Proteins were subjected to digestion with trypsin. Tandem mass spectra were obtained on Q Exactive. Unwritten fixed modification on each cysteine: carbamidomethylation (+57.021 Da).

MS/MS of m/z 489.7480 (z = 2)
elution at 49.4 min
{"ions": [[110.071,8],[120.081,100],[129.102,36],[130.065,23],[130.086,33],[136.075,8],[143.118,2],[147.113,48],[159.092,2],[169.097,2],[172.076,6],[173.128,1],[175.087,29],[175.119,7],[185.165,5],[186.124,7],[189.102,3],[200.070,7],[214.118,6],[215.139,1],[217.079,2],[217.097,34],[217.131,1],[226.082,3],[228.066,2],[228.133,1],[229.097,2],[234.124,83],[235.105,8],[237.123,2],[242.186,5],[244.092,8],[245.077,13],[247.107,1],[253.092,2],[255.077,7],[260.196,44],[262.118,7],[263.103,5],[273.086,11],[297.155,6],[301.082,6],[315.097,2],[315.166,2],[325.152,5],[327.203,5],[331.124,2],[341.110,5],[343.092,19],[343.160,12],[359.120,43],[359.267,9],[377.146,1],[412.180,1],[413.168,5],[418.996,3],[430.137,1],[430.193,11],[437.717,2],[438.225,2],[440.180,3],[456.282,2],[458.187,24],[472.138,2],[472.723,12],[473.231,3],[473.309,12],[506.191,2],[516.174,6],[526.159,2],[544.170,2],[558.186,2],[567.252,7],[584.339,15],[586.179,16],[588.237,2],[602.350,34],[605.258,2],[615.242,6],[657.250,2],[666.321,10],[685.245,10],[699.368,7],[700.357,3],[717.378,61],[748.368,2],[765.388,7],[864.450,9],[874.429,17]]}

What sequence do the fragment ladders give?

Precursor m/z 489.7480 at 2+ works out to 977.481 Da neutral mass.

y series, C-terminal end first, starting from the mass of water plus a proton (19.018):
y1 147.113: +128.095 = K
y2 260.196: +113.083 = L/I
y3 359.267: +99.071 = V
y4 473.309: +114.042 = N
y5 602.350: +129.041 = E
y6 717.378: +115.028 = D
y7 864.450: +147.072 = F
What remains between the final y ion and the whole peptide (MH+)? 114.04 = N

Take a proton (1.007) as the start and read the b series from the N-terminus:
b2 262.118: +261.111 = perhaps F + N (order unknown)
b3 377.146: +115.028 = D
b4 506.191: +129.045 = E

NFDENVLK, calculated mass 977.482 Da, is the peptide that was matched. These steps cannot tell L from I.

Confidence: confident
Peak annotations: immonium F (120.081), a2+ (234.124), y6+ (717.378), y1+ (147.113), y2+ (260.196), int(DEN) (359.120), y1-H2O+ (129.102), y5+ (602.350), y1-NH3+ (130.086), int(DENV) (458.187), y5-H2O+ (584.339), int(DE) (245.077), int(ENV) (343.160), y4+ (473.309), y3+ (359.267), y7+ (864.450), int(EN) (244.092), b2+ (262.118), int(NV-CO) (186.124), y6-H2O+ (699.368), int(NV) (214.118), y2-H2O+ (242.186), int(NVL) (327.203), int(ENV-H2O) (325.152), int(DEN-H2O) (341.110), int(FD) (263.103), int(EN-H2O) (226.082), y6-NH3+ (700.357), y4-NH3+ (456.282), b4+ (506.191), b3+ (377.146)